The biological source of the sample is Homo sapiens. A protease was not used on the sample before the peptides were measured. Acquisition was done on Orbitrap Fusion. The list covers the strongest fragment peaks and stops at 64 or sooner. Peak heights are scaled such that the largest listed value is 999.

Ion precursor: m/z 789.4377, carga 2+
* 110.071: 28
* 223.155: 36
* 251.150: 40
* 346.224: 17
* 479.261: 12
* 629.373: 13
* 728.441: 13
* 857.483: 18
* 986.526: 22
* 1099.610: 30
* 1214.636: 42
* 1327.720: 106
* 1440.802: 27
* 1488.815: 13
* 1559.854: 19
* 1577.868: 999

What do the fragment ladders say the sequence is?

Precursor m/z 789.4377, charge 2+, neutral mass 1576.861 Da.

Take water plus a proton (19.018) as the start and read the y series from the C-terminus:
y 629.373: +610.355 = a gap that this step does not resolve
y 728.441: +99.068 = V
y 857.483: +129.042 = E
y 986.526: +129.043 = E
y 1099.610: +113.084 = L/I
y 1214.636: +115.026 = D
y 1327.720: +113.084 = L/I
y 1440.802: +113.082 = L/I
From the final y ion to the whole peptide (MH+): 137.07 = H

Series: b; read from: N-terminus; start: a proton (1.007):
b2 251.150: +250.143 = a gap consistent with H + L/I
b4 479.261: +228.111 = a gap consistent with D + L/I, or E + V, or M + P
b 1488.815: +1009.554 = a gap that this step does not resolve
(MH+ - H2O) less the final b ion: 71.04 = A

The complement of y 629.373 lies 539.31 from b 1488.815: a gap that this step does not resolve

That gives HLLDLEEV<539.31>A; these steps do not settle the rest. L stands for leucine or isoleucine, which have the same mass.

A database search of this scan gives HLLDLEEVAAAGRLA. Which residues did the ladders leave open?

Gap 539.31 -> AAAGRL (539.318)
Whole peptide: calculated 1576.857 Da, measured 1576.861.

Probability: 0.99
Interpreted peaks: 110.07: immonium H, 223.16: a2, 251.15: b2, 346.22: b3-H2O, 479.26: b4, 629.37: y7, 728.44: y8, 857.48: y9, 986.53: y10, 1099.61: y11, 1214.64: y12, 1327.72: y13, 1440.80: y14, 1488.82: b14, 1577.87: precursor